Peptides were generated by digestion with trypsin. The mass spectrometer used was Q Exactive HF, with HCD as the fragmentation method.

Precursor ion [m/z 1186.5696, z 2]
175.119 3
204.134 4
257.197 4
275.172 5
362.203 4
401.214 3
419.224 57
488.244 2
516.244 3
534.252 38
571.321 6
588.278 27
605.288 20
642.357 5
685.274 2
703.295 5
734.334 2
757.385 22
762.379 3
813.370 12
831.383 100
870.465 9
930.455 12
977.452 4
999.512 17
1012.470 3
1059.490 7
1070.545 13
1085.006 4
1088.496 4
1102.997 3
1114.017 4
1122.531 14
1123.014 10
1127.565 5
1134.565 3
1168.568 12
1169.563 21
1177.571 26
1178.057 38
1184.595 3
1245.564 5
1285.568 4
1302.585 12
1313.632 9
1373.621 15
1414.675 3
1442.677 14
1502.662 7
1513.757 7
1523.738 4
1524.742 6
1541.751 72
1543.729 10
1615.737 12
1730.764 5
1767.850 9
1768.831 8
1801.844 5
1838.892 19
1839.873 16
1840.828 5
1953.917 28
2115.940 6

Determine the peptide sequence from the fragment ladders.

From precursor m/z 1186.5696 and charge 2+, the neutral mass comes to 2371.125 Da.

y series | from C-terminus | start H2O + H+ (19.018):
y2 204.134: +185.116 = a gap that could be G + K
y3 275.172: +71.038 = A
y4 362.203: +87.031 = S
y5 419.224: +57.021 = G
y6 534.252: +115.028 = tentatively D
y7 605.288: +71.036 = A
y8 734.334: +129.046 = E
y9 831.383: +97.049 = P
y10 930.455: +99.072 = V
y11 1059.490: +129.035 = E
y? 1245.564: +186.074 = a gap that could be W, or A + D, or E + G
y? 1302.585: +57.021 = G
y? 1373.621: +71.036 = A
y? 1502.662: +129.041 = E
y? 1615.737: +113.075 = L/I
y? 1730.764: +115.027 = D
y? 2115.940: +385.176 = a gap that this step does not resolve
From the last y ion to the whole peptide (MH+): 256.19 = tentatively K + K

We read the b series from the N-terminus, starting from a proton (1.007):
b2 257.197: +256.190 = tentatively K + K
b? 571.321: +314.124 = a gap that could be Q + W
b? 642.357: +71.036 = A
b? 757.385: +115.028 = D
b? 870.465: +113.080 = L/I
b? 999.512: +129.047 = E
b? 1070.545: +71.033 = A
b? 1127.565: +57.020 = G
b? 1184.595: +57.030 = G
b? 1313.632: +129.037 = E
b? 1442.677: +129.045 = E
b? 1541.751: +99.074 = V
b? 1767.850: +226.099 = a gap that could be E + P
b? 1838.892: +71.042 = A
b? 1953.917: +115.025 = tentatively D

Putting the steps together: <gap 256.190><gap 314.124>ADLEAGGEEVPEA<gap 115.025>GSA<gap 185.116>. This is not a full sequence. Leu and Ile weigh the same, so both are written L.

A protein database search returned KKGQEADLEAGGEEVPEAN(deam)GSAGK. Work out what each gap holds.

256.190: KK, 256.190 by calculation
314.124: GQE, 314.123 by calculation
115.025: N(deam), 115.027 by calculation
185.116: GK, 185.116 by calculation
Its calculated mass is 2371.114 Da, and the precursor gives 2371.125.

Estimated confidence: 0.99
Peak labels: y2 = 204.134, b2 = 257.197, y3 = 275.172, y4 = 362.203, y5-H2O = 401.214, y5 = 419.224, y6-H2O = 516.244, y6 = 534.252, b5 = 571.321, y7 = 605.288, b6 = 642.357, y8 = 734.334, b7 = 757.385, b15-H2O++ = 762.379, y9-H2O = 813.370, y9 = 831.383, b8 = 870.465, y10 = 930.455, b19++ = 977.452, b9 = 999.512, y11 = 1059.490, b10 = 1070.545, b22++ = 1085.006, y23-NH3++ = 1114.017, y23++ = 1122.531, b11 = 1127.565, parent-H2O++ = 1177.571, parent-NH3++ = 1178.057, b12 = 1184.595, y13 = 1245.564, y14-NH3 = 1285.568, y14 = 1302.585, b13 = 1313.632, y15 = 1373.621, a14 = 1414.675, b14 = 1442.677, y16 = 1502.662, a15 = 1513.757, b15-H2O = 1523.738, b15-NH3 = 1524.742, b15 = 1541.751, y17 = 1615.737, y18 = 1730.764, b17 = 1767.850, b18 = 1838.892, b19 = 1953.917, y22 = 2115.940